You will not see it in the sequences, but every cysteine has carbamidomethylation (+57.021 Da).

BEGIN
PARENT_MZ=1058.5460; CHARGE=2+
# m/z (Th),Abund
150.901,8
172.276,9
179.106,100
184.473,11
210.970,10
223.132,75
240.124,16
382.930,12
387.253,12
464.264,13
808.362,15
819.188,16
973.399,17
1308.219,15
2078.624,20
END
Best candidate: no reliable match
Neutral mass: 2115.077 Da

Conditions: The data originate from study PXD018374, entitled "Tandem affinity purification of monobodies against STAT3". The origin of the sample is Homo sapiens. Measured on Q Exactive.